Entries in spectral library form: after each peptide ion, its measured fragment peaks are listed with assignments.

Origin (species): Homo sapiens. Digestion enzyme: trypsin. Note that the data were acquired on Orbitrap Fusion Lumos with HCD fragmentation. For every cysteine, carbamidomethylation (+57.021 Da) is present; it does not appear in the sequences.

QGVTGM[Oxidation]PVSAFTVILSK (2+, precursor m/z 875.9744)
143.118 3
147.113 4 y1
171.113 3
173.128 3 int(VT-CO)
178.220 5
178.229 3
201.123 3 int(VT)
215.139 3
226.119 4
228.134 3
234.146 3 y2
240.134 6 int(GVT-H2O)
243.145 3
244.093 3
258.145 3 int(GVT)
268.131 2 b3-NH3
269.124 2
300.120 2
305.182 6
306.111 4 int(TGM[Oxidation])
347.229 6 y3
351.168 4
353.218 2
369.178 4 b4-NH3
380.194 3
405.180 3 int(VTGM[Oxidation])
408.188 36
418.266 5
419.223 3
426.198 30 b5-NH3
460.313 6 y4
481.239 3
517.263 2
555.223 5
559.382 2 y5
573.234 28 b6-NH3
581.347 8 y11++
585.301 3
654.866 5 y12++
665.289 19
684.371 2
769.356 5 b8-NH3
788.475 2
807.497 4 y7
815.467 4
835.460 9
878.536 6 y8
900.547 3
965.565 20 y9
971.585 5
972.590 6
990.950 4
1010.585 7
1027.619 2
1041.606 6
1138.554 3
1139.561 4
1143.671 3 y11-H2O
1161.686 100 y11
1168.605 3
1252.725 16
1308.721 3 y12
1365.736 4 y13
1586.183 2
Assignment confidence: 0.98